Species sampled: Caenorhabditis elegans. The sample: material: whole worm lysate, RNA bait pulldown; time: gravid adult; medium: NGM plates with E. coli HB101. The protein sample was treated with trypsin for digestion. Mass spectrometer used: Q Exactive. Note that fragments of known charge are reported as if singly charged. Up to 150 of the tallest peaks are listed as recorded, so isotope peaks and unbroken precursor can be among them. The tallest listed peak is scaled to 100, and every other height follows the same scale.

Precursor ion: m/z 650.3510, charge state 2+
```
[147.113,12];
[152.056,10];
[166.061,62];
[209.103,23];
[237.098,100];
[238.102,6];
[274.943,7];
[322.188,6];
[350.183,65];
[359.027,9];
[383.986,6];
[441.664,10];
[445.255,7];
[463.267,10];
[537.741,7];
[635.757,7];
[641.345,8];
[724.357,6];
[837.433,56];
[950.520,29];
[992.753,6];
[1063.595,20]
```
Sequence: (fo)-HALIIFDDLSK
Assignment confidence: 90%
Elemental formula: C60H94N14O18
Theoretical neutral mass: 1298.6871 Da
Mass error: +0.3 ppm
Explained intensity: 87%
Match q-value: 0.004
Observed mass: 1298.687 Da
What each peak is:
237.098 → b2
350.183 → b3
166.061 → b1
837.433 → y7
950.520 → y8
209.103 → a2
1063.595 → y9
147.113 → y1
463.267 → b4
641.345 → precursor-H2O 2+
445.255 → b4-H2O
238.102 → b2 M+1
724.357 → y6
322.188 → a3